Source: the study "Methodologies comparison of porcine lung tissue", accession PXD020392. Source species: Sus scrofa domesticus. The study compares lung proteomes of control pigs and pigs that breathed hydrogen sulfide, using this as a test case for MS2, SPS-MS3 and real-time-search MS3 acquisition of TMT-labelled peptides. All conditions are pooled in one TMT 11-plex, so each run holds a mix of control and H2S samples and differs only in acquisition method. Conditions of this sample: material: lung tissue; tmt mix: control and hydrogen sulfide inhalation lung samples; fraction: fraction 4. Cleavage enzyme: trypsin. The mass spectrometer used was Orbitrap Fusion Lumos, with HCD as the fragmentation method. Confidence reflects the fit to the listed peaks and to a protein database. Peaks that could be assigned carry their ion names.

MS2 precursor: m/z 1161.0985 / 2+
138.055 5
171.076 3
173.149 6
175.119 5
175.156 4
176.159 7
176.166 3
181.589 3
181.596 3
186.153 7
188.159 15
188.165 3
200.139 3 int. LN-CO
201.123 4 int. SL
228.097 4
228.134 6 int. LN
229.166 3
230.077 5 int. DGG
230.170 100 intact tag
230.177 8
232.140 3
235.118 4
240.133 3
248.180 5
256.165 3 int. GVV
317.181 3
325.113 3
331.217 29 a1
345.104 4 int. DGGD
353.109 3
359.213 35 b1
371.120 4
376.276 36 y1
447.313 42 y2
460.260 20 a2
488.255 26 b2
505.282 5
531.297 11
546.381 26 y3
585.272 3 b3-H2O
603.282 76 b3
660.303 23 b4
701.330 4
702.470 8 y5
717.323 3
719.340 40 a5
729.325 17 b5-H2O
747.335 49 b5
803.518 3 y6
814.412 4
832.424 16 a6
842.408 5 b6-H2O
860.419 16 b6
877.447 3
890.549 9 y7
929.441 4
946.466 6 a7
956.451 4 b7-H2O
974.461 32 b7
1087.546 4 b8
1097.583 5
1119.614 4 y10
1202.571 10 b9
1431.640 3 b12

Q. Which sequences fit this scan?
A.
- [TMT6plex]-EEDGSLNLDGGDSTGVVAK[TMT6plex] 99%

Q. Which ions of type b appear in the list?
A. b1, b2, b3, b4, b5, b6, b7, b8, b9 and b12.